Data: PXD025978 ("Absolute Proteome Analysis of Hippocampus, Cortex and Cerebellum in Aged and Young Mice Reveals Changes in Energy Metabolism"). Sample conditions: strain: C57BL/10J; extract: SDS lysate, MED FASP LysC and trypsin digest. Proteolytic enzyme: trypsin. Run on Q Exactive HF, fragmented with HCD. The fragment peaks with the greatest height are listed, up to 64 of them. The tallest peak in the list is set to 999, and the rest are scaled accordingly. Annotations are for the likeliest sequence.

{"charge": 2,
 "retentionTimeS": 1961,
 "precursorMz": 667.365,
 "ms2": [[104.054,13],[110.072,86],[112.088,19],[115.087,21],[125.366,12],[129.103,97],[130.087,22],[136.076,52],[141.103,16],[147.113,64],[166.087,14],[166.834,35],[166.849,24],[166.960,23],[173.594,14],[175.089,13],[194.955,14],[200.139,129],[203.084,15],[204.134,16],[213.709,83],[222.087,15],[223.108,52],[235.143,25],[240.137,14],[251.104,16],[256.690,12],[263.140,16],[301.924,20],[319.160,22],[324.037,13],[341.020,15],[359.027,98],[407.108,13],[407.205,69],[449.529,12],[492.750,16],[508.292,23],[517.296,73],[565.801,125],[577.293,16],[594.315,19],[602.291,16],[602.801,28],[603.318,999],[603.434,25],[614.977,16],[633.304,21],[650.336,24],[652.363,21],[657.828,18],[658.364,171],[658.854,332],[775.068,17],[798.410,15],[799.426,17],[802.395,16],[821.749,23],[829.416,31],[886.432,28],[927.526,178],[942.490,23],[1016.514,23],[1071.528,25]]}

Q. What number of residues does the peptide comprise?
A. The peptide is 11 residues long.

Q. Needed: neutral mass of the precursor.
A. Evaluating 2 × (m/z − 1.00728) gives 1332.715 Da.

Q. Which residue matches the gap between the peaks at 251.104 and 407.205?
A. The gap amounts to 156.101; the matching residue is arginine (R) at residue mass 156.101.

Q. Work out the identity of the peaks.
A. 147.113 (y1 +K), 204.134 (y2 +G), 319.160 (y3 +D), 927.526 (y8), 251.104 (b2 +SY), 407.205 (b3 +R), 633.304 (b5 +PE), 508.292 (b8++ +LIR), 565.801 (b9++ +D), 594.315 (b10++ +G), 129.103 (y1-H2O), 130.087 (y1-NH3), 223.108 (a2), 658.364 (precursor-H2O++), 658.854 (precursor-NH3++), 112.088 (R-NH3 immonium), 136.076 (Y immonium)

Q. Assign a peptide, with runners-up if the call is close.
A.
1. SYRPELIRDGK (prob. 0.98)